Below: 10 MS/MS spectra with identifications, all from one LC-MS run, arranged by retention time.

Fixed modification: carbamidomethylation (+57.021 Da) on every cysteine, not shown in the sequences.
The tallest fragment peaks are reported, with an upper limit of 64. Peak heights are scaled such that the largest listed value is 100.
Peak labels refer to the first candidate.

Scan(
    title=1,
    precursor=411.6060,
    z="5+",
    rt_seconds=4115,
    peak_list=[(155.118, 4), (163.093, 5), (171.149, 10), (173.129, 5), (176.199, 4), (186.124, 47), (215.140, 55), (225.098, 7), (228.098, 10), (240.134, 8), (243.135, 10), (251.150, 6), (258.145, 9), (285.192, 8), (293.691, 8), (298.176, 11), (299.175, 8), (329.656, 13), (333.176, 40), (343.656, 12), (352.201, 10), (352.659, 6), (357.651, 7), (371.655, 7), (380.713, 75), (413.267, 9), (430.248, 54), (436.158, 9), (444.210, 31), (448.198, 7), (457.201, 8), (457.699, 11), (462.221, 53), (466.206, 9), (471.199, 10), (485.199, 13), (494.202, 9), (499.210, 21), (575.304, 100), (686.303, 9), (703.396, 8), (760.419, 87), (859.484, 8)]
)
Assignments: 333.176 (y(3) +GEK) | 462.221 (y(4) +E) | 575.304 (y(5) +L) | 703.396 (y(6) +K) | 352.201 (y(6)^2) | 760.419 (y(7) +G) | 380.713 (y(7)^2) | 859.484 (y(8) +V) | 430.248 (y(8)^2) | 357.651 (b(7)^2) | 258.145 (y(2)-H2O) | 444.210 (y(4)-H2O) | 228.098 (b(3)-CH4SO) | 186.124 (int. GK) | 215.140 (int. LE-CO) | 225.098 (int. HS) | 243.135 (int. LE) | 251.150 (int. HL) | 285.192 (int. VGK)
Putative IDs: {"M(ox)SGGDHLHSGTVVGKLEGEK": "90%"}
Error: +1.8 ppm; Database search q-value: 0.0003

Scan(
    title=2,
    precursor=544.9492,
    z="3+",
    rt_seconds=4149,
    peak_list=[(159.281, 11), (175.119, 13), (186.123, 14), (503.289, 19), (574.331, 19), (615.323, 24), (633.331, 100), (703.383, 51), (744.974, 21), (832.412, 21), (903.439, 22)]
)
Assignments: 503.289 (y(4)) | 574.331 (y(5) +A) | 703.383 (y(6) +E) | 832.412 (y(7) +E) | 903.439 (y(8) +A) | 633.331 (b(5)) | 615.323 (b(5)-H2O)
Putative IDs: {"IREFSPAEEAERAK": "90%"}
Error: -0.6 ppm; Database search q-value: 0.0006

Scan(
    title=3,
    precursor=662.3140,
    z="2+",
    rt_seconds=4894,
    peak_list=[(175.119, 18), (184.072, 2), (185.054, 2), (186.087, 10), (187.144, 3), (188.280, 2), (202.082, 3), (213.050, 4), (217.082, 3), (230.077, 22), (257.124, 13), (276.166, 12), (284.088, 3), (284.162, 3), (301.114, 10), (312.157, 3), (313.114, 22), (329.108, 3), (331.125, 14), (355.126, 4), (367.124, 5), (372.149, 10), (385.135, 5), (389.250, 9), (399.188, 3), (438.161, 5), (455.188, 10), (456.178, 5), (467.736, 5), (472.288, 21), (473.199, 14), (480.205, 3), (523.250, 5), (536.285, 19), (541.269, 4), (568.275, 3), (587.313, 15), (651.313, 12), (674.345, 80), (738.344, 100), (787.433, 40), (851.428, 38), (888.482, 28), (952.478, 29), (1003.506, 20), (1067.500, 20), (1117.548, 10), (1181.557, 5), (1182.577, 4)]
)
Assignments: 175.119 (y(1) +R) | 276.166 (y(2) +T) | 389.250 (y(3) +L) | 536.285 (y(4) +M(ox)) | 651.313 (y(5) +D) | 738.344 (y(6) +S) | 851.428 (y(7) +I) | 952.478 (y(8) +T) | 1067.500 (y(9) +D) | 257.124 (b(3) +AAN) | 372.149 (b(4) +D) | 473.199 (b(5) +T) | 472.288 (y(4)-CH4SO) | 587.313 (y(5)-CH4SO) | 674.345 (y(6)-CH4SO) | 787.433 (y(7)-CH4SO) | 888.482 (y(8)-CH4SO) | 467.736 (y(8)-H2O^2) | 1003.506 (y(9)-CH4SO) | 1117.548 (y(10)-CH4SO) | 355.126 (b(4)-NH3) | 455.188 (b(5)-H2O) | 568.275 (b(6)-H2O) | 186.087 (int. AN) | 202.082 (int. ND-CO) | 217.082 (int. DT) | 230.077 (int. ND) | 301.114 (int. AND) | 313.114 (int. NDT-H2O) | 331.125 (int. NDT)
Putative IDs: {"AANDTISDM(ox)LTR": "99%"}
Error: -0.1 ppm; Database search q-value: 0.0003

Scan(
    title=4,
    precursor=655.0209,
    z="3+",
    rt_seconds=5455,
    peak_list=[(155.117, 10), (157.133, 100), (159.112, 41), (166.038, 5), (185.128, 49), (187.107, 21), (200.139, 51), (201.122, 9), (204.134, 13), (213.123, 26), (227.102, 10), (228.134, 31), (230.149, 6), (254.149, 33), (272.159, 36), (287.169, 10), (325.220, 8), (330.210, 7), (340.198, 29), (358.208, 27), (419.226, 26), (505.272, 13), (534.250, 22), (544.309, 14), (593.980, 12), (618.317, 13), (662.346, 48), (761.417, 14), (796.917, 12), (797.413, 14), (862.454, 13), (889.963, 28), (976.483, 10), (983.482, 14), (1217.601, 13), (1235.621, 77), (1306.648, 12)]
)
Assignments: 204.134 (y(2) +GK) | 419.226 (y(4) +TN) | 534.250 (y(5) +D) | 662.346 (y(6) +K) | 761.417 (y(7) +V) | 862.454 (y(8) +T) | 505.272 (y(9)^2 +F) | 1235.621 (y(11) +PE) | 618.317 (y(11)^2) | 1306.648 (y(12) +A) | 796.917 (y(15)^2 +GTK) | 889.963 (y(17)^2 +SV) | 185.128 (b(2) +AL) | 272.159 (b(3) +S) | 187.107 (y(2)-NH3) | 1217.601 (y(11)-H2O) | 254.149 (b(3)-H2O) | 157.133 (a(2)) | 200.139 (int. KA) | 201.122 (int. LS) | 227.102 (int. PE) | 230.149 (int. TK) | 287.169 (int. GTK) | 358.208 (int. GTKA) | 797.413 (y(15)^2 13C)
Putative IDs: {"ALSVGTKAPEFTVKDTNGK": "99%"}
Error: -0.7 ppm; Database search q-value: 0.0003

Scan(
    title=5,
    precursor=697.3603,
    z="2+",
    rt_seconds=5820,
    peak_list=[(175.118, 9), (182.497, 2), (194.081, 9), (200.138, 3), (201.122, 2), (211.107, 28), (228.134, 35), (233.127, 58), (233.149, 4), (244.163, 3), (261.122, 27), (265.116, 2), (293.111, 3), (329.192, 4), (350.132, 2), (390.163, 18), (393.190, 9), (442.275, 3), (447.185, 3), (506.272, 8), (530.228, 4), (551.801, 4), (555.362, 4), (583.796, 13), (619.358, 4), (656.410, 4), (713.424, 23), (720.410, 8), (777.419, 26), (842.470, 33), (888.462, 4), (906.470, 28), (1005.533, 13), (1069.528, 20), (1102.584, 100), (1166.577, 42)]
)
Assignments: 175.118 (y(1) +R) | 393.190 (y(3) +AM(ox)) | 506.272 (y(4) +I) | 619.358 (y(5) +I) | 720.410 (y(6) +T) | 777.419 (y(7) +G) | 906.470 (y(8) +E) | 1069.528 (y(9) +Y) | 1166.577 (y(10) +P) | 583.796 (y(10)^2) | 228.134 (b(2) +VQ) | 329.192 (y(3)-CH4SO) | 442.275 (y(4)-CH4SO) | 555.362 (y(5)-CH4SO) | 656.410 (y(6)-CH4SO) | 713.424 (y(7)-CH4SO) | 842.470 (y(8)-CH4SO) | 1005.533 (y(9)-CH4SO) | 1102.584 (y(10)-CH4SO) | 211.107 (b(2)-NH3) | 200.138 (a(2)) | 233.127 (int. PY-CO) | 261.122 (int. PY) | 265.116 (int. YE-CO) | 293.111 (int. YE) | 350.132 (int. YEG) | 390.163 (int. PYE) | 447.185 (int. PYEG)
Putative IDs: {"VQPYEGTIIAM(ox)R": "99%"}
Error: -0.8 ppm; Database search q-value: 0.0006

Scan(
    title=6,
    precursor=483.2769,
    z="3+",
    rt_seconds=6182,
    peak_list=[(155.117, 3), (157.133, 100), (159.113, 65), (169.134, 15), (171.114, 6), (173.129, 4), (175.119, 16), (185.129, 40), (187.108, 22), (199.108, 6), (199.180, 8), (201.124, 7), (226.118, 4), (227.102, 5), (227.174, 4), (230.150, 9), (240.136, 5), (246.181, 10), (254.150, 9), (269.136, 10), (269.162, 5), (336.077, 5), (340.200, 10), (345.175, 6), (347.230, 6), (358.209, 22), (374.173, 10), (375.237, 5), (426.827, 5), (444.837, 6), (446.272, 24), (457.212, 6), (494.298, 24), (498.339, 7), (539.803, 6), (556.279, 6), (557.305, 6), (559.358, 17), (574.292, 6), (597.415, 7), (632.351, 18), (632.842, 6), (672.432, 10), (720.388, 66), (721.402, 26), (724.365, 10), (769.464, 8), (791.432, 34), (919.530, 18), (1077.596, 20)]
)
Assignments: 246.181 (y(2) +VK) | 347.230 (y(3) +T) | 494.298 (y(4) +F) | 720.388 (y(6) +PE) | 791.432 (y(7) +A) | 919.530 (y(8) +K) | 1077.596 (y(10) +GT) | 632.351 (y(12)^2 +SV) | 185.129 (b(2) +AL) | 254.150 (b(3)-H2O) | 157.133 (a(2)) | 159.113 (int. SV-CO) | 173.129 (int. LS-CO) | 187.108 (int. SV) | 199.108 (int. PE-CO) | 201.124 (int. LS) | 227.102 (int. PE) | 230.150 (int. TK) | 345.175 (int. SVGT) | 358.209 (int. GTKA) | 374.173 (int. PEF) | 574.292 (int. PEFTV)
Putative IDs: {"ALSVGTKAPEFTVK": "99%"}
Error: +0.4 ppm; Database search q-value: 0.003

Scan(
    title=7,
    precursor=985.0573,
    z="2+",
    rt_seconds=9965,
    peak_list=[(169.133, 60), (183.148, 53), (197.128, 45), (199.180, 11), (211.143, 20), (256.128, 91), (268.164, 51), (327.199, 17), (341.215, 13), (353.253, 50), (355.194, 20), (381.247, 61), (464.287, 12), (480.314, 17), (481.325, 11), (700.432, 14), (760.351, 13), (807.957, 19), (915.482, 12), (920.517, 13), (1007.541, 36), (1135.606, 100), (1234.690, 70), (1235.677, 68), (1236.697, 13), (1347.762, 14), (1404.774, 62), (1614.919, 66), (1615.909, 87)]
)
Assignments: 700.432 (y(7)) | 920.517 (y(9) +GY) | 1007.541 (y(10) +S) | 1135.606 (y(12) +GA) | 1234.690 (y(13) +V) | 1347.762 (y(14) +I) | 1404.774 (y(15) +G) | 1614.919 (y(17) +PI) | 807.957 (y(17)^2) | 256.128 (b(3) +SAP) | 355.194 (b(4) +V) | 327.199 (a(4)) | 169.133 (int. PV-CO) | 183.148 (int. PI-CO) | 197.128 (int. PV) | 211.143 (int. PI) | 268.164 (int. APV) | 341.215 (int. VQL) | 381.247 (int. PIGI) | 464.287 (int. PVPIG) | 480.314 (int. PIGIV) | 1615.909 (y(17) 13C)
Putative IDs: {"SAPVPIGIVGASGYGGVQLVK": "90%"}
Error: -2.2 ppm; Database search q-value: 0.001

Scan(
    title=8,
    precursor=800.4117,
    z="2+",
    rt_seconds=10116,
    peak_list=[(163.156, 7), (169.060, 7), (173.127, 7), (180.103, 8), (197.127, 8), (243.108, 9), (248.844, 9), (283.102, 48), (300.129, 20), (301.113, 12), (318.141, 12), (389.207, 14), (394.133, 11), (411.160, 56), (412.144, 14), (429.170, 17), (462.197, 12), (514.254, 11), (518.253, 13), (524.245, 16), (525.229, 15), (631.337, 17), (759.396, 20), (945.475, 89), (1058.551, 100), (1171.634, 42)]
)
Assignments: 389.207 (y(3) +RVD) | 518.253 (y(4) +E) | 631.337 (y(5) +L) | 759.396 (y(6) +Q) | 945.475 (y(7) +W) | 1058.551 (y(8) +L) | 1171.634 (y(9) +I) | 301.113 (b(3) +EGN) | 429.170 (b(4) +Q) | 169.060 (b(2)-H2O) | 283.102 (b(3)-H2O) | 411.160 (b(4)-H2O) | 412.144 (b(4)-NH3) | 524.245 (b(5)-H2O) | 525.229 (b(5)-NH3) | 243.108 (int. NQ) | 300.129 (int. GNQ)
Putative IDs: {"EGNQILWQLERVD": "99%"}
Error: +2.2 ppm; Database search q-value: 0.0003

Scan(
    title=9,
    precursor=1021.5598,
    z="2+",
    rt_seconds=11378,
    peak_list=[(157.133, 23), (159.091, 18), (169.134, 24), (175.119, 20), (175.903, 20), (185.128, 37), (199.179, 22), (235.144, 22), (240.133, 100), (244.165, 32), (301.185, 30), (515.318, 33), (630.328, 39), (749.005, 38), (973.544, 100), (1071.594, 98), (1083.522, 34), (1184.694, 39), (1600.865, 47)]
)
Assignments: 244.165 (y(2) +PK) | 301.185 (y(3) +G) | 515.318 (y(5) +TL) | 1071.594 (y(11)) | 1184.694 (y(12) +L) | 1600.865 (y(16)) | 185.128 (b(2) +AL) | 630.328 (b(6)) | 157.133 (a(2))
Putative IDs: {"ALEKGMDILAESVAVTLGPK": "90%"}
Error: -3.9 ppm; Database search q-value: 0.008

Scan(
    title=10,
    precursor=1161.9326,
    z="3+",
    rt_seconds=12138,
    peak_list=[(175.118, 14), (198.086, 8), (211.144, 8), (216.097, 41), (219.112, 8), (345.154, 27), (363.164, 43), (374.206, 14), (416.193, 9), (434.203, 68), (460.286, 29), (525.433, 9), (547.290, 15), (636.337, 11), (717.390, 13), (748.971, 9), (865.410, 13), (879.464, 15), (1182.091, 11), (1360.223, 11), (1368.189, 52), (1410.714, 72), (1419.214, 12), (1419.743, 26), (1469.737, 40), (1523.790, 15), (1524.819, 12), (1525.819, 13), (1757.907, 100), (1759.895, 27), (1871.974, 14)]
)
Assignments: 175.118 (y(1) +R) | 460.286 (y(4) +TLA) | 717.390 (y(7) +AAD) | 1410.714 (y(14)) | 1523.790 (y(15) +I) | 1757.907 (y(17) +PH) | 879.464 (y(17)^2) | 1368.189 (y(25)^2) | 1525.819 (y(28)^2 +ITT) | 216.097 (b(2) +NT) | 363.164 (b(3) +F) | 434.203 (b(4) +A) | 547.290 (b(5) +I) | 1419.743 (b(26)^2) | 198.086 (b(2)-H2O) | 345.154 (b(3)-H2O) | 416.193 (b(4)-H2O) | 211.144 (int. PL) | 219.112 (int. FA) | 374.206 (int. PLY) | 636.337 (int. PLYYV)
Putative IDs: {"NTFAITTPLYYVNDLPHIGSAYTTIAADTLAR": "90%"}
Error: +1.1 ppm; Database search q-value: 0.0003

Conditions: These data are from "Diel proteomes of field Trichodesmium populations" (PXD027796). Recorded for this sample: organism: Trichodesmium; material: colonies of mixed morphology; setting: open ocean surface, subtropical Atlantic; extract: SDS protein extract, tryptic digest. The peptides result from digestion with trypsin. Instrument of acquisition: Q Exactive HF.